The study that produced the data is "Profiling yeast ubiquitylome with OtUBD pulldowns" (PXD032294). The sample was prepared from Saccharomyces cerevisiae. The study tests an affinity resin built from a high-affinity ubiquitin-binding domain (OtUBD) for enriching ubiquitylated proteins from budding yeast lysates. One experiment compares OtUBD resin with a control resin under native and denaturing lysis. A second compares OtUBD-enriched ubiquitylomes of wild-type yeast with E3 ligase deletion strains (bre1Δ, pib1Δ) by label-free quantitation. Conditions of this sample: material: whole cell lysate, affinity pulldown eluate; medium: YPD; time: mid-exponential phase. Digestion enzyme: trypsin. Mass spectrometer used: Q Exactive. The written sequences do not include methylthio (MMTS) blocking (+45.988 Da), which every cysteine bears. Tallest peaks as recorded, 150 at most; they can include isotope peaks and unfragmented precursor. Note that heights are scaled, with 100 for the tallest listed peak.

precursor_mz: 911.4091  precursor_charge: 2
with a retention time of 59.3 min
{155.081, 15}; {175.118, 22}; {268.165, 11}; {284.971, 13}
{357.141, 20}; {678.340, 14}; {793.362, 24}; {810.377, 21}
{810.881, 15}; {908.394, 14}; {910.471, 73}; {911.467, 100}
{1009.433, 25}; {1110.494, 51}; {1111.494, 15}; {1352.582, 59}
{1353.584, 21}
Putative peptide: DSPGINQTTN[Deamidated]DITSSDR, 99%
Modified residues: deamidation on N10
Explained intensity: 64%
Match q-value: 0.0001
Measured neutral mass: 1820.804 Da
Annotated peaks: y12 (1352.582); y10 (1110.494); y9 (1009.433); y7 (793.362); y1 (175.118); y15^2+ (810.377); y12 isotope (1353.584); b4 (357.141); int(PG) (155.081); y10 isotope (1111.494); y15^2+ isotope (810.881); y8 (908.394); y6 (678.340); int(PGI) (268.165)